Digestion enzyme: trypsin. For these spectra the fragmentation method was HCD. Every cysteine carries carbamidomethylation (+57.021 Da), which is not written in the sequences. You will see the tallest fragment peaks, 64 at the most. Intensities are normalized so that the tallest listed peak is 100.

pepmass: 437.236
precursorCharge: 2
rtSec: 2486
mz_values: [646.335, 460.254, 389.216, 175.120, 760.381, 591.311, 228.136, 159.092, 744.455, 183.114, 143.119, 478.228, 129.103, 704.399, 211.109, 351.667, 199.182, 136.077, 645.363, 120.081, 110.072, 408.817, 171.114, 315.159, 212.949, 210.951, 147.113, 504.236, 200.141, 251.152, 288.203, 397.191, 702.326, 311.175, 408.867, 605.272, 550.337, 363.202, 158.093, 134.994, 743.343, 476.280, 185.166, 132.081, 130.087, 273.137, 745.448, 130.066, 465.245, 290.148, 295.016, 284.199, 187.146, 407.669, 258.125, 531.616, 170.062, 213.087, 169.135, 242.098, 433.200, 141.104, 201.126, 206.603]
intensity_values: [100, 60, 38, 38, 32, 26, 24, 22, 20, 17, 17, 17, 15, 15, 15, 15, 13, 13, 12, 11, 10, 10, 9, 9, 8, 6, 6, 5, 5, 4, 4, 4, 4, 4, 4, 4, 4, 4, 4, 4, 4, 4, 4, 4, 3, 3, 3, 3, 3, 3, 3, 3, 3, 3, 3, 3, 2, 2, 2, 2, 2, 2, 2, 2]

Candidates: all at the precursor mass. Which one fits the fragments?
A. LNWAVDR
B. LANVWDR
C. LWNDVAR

(A)
Matched b and y ions stand at 7 for A, 3 for B and 3 for C.

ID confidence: 99%
Ions assigned: 143.119 -> internal AV-28, 158.093 -> y1-17, 159.092 -> imm(W), 171.114 -> internal AV, 175.120 -> y1, 200.141 -> a2, 211.109 -> b2-17, 228.136 -> b2, 258.125 -> internal WA, 290.148 -> y2, 315.159 -> y5-17^2+, 389.216 -> y3, 397.191 -> b3-17, 460.254 -> y4, 646.335 -> y5, 760.381 -> y6